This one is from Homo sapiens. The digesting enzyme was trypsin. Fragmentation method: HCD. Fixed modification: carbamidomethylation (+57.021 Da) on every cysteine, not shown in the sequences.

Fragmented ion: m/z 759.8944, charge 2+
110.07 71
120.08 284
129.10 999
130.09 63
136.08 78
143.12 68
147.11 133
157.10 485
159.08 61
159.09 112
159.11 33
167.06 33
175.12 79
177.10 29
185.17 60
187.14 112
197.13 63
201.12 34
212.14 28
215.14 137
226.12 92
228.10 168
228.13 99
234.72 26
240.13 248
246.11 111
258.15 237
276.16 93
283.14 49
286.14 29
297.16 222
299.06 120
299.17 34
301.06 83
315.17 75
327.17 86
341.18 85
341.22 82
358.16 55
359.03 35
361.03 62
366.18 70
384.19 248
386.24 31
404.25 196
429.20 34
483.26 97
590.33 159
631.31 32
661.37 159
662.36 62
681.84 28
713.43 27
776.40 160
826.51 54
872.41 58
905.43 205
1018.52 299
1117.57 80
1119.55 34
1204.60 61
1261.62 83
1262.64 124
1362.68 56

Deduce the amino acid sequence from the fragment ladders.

Precursor record: m/z 759.8944 | charge 2+ | neutral mass 1517.774 Da.

y series | from C-terminus | start H2O + H+ (19.018):
y1 147.11: +128.09 = K
y2 276.16: +129.05 = E
y3 404.25: +128.09 = K
y4 590.33: +186.08 = W
y5 661.37: +71.04 = A
y6 776.40: +115.03 = D
y7 905.43: +129.03 = E
y8 1018.52: +113.09 = L/I
y9 1117.57: +99.05 = V
y10 1204.60: +87.03 = S
y11 1261.62: +57.02 = G
y12 1362.68: +101.06 = T
From: last y ion; to: whole peptide (MH+); difference: 156.10 = a gap (could be R, or G + V, in either order)

b series, N-terminal end first, starting from the mass of a proton (1.007):
b? 157.10: +156.09 = a gap (could be R, or G + V, in either order)
b? 258.15: +101.05 = T
b? 315.17: +57.02 = G

Partial sequence: (156.09 Da)TGSVLEDAWKEK. Leu and Ile weigh the same, so both are written L.

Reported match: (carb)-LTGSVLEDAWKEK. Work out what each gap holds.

(carb)-L weighs 156.090, for the gap of 156.09.
Calculated mass 1517.773 Da; observed 1517.774 Da.

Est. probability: 0.99
Assigned peaks:
129.10,a1
157.10,b1
1018.52,y8
240.13,b2-H2O
384.19,b4-H2O
258.15,b2
297.16,b3-H2O
905.43,y7
404.25,y3
228.10,TGS-H2O internal
776.40,y6
590.33,y4
661.37,y5
147.11,y1
159.09,imm W
246.11,TGS internal
483.26,b5-H2O
276.16,y2
1261.62,y11
1117.57,y9
315.17,b3
130.09,y1-NH3
159.08,TG internal
1204.60,y10
1362.68,y12
358.16,LED internal
429.20,LEDA internal
631.31,y11^2
386.24,y3-H2O
681.84,y12^2